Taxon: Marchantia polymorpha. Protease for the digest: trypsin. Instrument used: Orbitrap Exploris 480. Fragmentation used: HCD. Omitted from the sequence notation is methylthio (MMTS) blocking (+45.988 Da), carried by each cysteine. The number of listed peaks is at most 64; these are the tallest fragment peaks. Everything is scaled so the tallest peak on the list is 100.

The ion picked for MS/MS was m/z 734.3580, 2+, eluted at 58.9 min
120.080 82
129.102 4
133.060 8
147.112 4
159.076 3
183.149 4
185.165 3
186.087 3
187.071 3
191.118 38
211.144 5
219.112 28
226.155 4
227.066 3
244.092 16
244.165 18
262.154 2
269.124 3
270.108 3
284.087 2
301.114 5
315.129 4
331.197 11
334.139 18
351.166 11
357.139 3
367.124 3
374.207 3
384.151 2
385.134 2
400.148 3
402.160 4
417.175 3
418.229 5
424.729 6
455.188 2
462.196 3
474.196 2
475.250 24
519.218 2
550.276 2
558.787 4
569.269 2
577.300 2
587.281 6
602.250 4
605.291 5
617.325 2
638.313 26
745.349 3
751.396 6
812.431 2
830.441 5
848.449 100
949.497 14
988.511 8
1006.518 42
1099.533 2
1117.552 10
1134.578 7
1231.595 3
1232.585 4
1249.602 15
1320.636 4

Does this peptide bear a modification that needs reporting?
Modifications to report: none.

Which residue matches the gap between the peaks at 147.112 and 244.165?
The gap is 97.053, which matches proline (P), residue mass 97.053.

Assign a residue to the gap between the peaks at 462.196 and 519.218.
Between the peaks lies a gap of 57.022, matching glycine (G), for which the residue mass is 57.021.

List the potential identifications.
* FADQGTPLYGSSPK, 99%

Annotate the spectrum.
147.112: y1 +K
244.165: y2 +P
331.197: y3 +S
418.229: y4 +S
475.250: y5 +G
638.313: y6 +Y
751.396: y7 +L
848.449: y8 +P
424.729: y8 2+
949.497: y9 +T
1006.518: y10 +G
1134.578: y11 +Q
1249.602: y12 +D
1320.636: y13 +A
219.112: b2 +FA
334.139: b3 +D
462.196: b4 +Q
519.218: b5 +G
129.102: y1-H2O
226.155: y2-H2O
830.441: y8-H2O
988.511: y10-H2O
1117.552: y11-NH3
558.787: y11-H2O 2+
1231.595: y12-H2O
1232.585: y12-NH3
602.250: b6-H2O
191.118: a2
159.076: GT internal
183.149: PL-CO internal
186.087: QG internal
187.071: AD internal
211.144: PL internal
244.092: DQ internal
301.114: DQG internal
315.129: ADQ internal
374.207: PLY internal
402.160: DQGT internal
605.291: PLYGSS internal
120.080: immonium F